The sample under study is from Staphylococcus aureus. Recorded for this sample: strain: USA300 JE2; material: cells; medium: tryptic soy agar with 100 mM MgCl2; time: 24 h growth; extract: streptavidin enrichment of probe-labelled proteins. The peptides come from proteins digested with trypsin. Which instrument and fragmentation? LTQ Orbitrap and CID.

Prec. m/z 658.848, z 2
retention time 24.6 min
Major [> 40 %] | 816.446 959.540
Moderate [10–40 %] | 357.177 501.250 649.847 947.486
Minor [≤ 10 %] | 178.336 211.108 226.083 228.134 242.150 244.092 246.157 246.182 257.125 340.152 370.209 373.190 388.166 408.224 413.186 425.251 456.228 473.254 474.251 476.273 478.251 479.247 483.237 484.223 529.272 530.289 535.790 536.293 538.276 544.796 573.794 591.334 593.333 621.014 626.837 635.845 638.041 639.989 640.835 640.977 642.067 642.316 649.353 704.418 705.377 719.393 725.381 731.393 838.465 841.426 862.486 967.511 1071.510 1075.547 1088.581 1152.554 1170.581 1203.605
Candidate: IGAQMPGSVTEVK (confidence 0.99)
Formula: C56H97N15O19S
Calculated monoisotopic mass: 1315.6806 Da
Matched intensity: 56%
Cleavages seen: 9 of 12
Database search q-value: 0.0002
Source protein: Pyruvate carboxylase (pycA, A0A0H3JRU9)
Observed mass: 1315.681 Da
Identified fragments:
242.150  b3
246.182  y2
257.125  internal-GAQ
370.209  b4
388.166  internal-GAQM
473.254  a5
474.251  y9 2+
476.273  y4
483.237  b5-H2O
484.223  b5-NH3
501.250  b5
529.272  y10-H2O 2+
538.276  y10 2+
573.794  y11 2+
649.847  parent-H2O 2+
719.393  y7
816.446  y8
841.426  b9
947.486  y9
1071.510  b11
1075.547  y10
1170.581  b12
1203.605  y12